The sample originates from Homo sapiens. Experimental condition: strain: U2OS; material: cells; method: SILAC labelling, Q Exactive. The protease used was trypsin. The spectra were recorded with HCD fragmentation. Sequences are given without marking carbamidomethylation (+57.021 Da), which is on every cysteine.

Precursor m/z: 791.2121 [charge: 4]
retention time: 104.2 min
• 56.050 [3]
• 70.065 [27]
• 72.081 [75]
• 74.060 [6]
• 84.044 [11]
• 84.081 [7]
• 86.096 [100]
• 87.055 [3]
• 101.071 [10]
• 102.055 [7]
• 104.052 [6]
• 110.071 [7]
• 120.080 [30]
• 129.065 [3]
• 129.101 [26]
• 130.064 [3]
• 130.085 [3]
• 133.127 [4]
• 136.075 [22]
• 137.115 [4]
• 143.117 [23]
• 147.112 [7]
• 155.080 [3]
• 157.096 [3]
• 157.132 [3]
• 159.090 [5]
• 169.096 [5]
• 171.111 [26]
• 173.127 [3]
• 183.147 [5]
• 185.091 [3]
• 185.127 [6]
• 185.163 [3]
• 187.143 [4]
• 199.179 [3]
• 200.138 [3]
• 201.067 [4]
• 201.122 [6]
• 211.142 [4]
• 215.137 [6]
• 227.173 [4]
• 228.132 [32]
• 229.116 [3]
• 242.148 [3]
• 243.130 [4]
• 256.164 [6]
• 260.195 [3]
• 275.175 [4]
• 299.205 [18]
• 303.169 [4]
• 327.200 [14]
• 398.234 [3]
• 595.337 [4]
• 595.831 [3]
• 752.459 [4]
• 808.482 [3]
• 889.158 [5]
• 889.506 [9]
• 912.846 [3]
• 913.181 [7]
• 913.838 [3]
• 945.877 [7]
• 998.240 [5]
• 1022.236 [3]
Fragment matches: 147.112 [y1] | 74.060 [y1^2+] | 260.195 [y2] | 595.337 [y9^2+] | 912.846 [y23^3+] | 945.877 [y24^3+] | 171.111 [b2] | 228.132 [b3] | 327.200 [b4] | 808.482 [b9] | 129.101 [y1-H2O] | 130.085 [y1-NH3] | 143.117 [a2] | 200.138 [a3] | 299.205 [a4] | 129.065 [int(AG)] | 157.096 [int(GV)] | 157.132 [int(IA-CO)] | 169.096 [int(AP)] | 183.147 [int(LP-CO)] | 185.127 [int(IA)] | 187.143 [int(TL-CO)] | 199.179 [int(II-CO)] | 201.122 [int(DL-CO)] | 211.142 [int(LP)] | 215.137 [int(TL)] | 227.173 [int(II)] | 229.116 [int(DL)] | 242.148 [int(IQ)] | 243.130 [int(LE)] | 256.164 [int(GVV)] | 70.065 [imm. P] | 72.081 [imm. V] | 84.044 [imm. E-H2O] | 84.081 [imm. K-NH3] | 86.096 [imm. L/I] | 101.071 [imm. Q] | 102.055 [imm. E] | 110.071 [imm. H] | 120.080 [imm. F] | 136.075 [imm. Y] | 913.181 [y23^3+ iso1]
First choice: VAGVVAPTLPREDLEKIIAHFLIQQYLK, 0.90
Formula: C148H241N37O39
Theoretical neutral mass: 3160.8012 Da
Backbone bonds with an ion: 8 of 27
Precursor neutral mass: 3160.819 Da
Order taken from the database: V1-A2, A6-L9, P10-A19, H20-Y26